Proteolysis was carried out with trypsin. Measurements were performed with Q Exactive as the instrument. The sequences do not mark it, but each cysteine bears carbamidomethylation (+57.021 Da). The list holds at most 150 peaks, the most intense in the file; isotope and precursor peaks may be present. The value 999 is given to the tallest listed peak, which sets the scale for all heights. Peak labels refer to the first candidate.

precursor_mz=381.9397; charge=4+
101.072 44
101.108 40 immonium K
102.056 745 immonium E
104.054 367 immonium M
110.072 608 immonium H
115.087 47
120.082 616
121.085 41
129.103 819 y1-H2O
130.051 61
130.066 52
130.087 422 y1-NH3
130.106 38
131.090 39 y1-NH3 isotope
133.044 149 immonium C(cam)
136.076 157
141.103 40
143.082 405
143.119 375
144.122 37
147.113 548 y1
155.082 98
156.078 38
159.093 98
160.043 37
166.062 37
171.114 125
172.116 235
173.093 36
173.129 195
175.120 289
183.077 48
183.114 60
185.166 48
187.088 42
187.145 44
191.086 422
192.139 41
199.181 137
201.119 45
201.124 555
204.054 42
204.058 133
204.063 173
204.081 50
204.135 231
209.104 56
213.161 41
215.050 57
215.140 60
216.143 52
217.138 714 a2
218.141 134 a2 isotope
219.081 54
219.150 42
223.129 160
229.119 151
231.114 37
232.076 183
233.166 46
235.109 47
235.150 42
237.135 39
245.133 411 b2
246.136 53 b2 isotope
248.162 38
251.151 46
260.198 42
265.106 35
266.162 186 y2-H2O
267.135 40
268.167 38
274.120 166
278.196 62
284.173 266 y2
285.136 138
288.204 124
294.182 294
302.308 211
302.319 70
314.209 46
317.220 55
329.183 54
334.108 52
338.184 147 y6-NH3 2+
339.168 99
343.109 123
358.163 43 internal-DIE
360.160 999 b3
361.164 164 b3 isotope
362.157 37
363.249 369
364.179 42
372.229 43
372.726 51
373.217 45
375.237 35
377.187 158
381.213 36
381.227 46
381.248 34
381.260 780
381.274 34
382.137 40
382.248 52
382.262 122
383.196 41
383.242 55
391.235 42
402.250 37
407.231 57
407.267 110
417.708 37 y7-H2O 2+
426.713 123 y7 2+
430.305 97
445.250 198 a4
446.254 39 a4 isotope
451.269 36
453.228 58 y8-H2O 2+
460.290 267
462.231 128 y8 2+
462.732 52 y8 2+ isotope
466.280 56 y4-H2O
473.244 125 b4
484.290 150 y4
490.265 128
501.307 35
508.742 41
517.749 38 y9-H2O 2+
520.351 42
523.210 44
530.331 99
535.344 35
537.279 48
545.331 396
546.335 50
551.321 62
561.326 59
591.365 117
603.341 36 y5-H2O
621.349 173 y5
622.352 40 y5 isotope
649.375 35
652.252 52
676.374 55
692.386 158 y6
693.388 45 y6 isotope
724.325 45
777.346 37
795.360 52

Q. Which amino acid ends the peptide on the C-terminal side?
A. Lysine, K.

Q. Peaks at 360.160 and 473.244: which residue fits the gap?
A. The step is 113.084; leucine or isoleucine (L/I) has residue mass 113.084 and matches it.

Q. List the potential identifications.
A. MIDIEACAHTVHK (0.99)

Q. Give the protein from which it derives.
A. Cystathionine gamma-lyase (CTH, Q58DW2), residues 166 to 178 (shared; other genes: 1).